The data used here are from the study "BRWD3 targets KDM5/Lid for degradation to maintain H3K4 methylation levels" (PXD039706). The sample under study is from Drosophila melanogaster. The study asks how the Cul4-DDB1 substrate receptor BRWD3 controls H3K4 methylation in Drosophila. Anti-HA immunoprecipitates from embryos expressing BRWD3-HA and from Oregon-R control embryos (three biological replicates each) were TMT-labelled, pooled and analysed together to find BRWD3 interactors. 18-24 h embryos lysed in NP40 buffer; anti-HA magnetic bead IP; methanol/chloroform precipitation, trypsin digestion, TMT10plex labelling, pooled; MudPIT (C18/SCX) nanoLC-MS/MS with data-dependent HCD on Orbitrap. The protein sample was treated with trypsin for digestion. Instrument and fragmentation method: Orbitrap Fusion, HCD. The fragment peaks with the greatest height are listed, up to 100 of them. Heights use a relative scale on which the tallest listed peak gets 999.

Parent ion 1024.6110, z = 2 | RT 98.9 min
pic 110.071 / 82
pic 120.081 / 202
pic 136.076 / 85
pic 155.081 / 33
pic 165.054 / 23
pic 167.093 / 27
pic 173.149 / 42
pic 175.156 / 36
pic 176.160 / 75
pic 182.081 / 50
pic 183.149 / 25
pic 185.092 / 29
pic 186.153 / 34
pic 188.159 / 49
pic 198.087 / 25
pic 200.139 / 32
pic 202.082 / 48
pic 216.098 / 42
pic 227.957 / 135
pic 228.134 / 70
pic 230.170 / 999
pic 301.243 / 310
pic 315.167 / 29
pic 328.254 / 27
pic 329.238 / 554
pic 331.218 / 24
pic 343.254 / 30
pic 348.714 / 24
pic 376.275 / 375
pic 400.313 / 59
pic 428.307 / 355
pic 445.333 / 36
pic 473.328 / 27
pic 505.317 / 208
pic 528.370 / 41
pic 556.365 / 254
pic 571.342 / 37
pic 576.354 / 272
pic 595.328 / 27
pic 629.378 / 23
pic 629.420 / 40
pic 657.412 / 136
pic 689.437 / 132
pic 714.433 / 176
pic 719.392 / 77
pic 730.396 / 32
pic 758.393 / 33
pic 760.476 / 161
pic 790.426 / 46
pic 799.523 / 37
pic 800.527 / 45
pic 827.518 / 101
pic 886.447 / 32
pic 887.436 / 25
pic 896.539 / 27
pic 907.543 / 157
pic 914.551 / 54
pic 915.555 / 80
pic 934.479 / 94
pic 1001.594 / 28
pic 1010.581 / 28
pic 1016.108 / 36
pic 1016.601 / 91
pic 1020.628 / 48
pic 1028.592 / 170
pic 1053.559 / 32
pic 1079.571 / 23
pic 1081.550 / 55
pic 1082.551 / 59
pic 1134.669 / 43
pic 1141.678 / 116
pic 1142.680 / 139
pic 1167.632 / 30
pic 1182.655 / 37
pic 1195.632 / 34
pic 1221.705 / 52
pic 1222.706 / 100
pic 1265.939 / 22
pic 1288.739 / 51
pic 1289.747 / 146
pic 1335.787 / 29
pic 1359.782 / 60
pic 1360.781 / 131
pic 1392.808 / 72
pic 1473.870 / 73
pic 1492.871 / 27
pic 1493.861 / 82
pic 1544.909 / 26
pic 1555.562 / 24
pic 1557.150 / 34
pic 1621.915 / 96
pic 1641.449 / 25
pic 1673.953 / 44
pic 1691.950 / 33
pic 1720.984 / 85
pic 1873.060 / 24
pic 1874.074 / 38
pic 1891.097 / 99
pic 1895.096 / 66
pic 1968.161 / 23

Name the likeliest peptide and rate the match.
1. [TMT6plex]-VVQTGLSNLFALAEK[TMT6plex], probability 0.99

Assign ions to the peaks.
{"120.081": "imm(F)", "200.139": "internal VQ-CO", "202.082": "internal SN", "228.134": "internal VQ", "230.170": "cleaved tag", "301.243": "a1", "315.167": "internal LSN", "329.238": "b1", "376.275": "y1", "400.313": "a2", "428.307": "b2", "505.317": "y2", "528.370": "a3", "556.365": "b3", "576.354": "y3", "629.420": "a4", "657.412": "b4", "689.437": "y4", "714.433": "b5", "760.476": "y5", "799.523": "a6", "827.518": "b6", "896.539": "b7-H2O", "907.543": "y6", "914.551": "b7", "1010.581": "b8-H2O", "1020.628": "y7", "1028.592": "b8", "1134.669": "y8", "1141.678": "b9", "1142.680": "b9 isotope", "1221.705": "y9", "1288.739": "b10", "1359.782": "b11"}

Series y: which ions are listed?
y1, y2, y3, y4, y5, y6, y7, y8 and y9.

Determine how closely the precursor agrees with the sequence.
The computed m/z is 1024.6114; the error is therefore -0.4 ppm.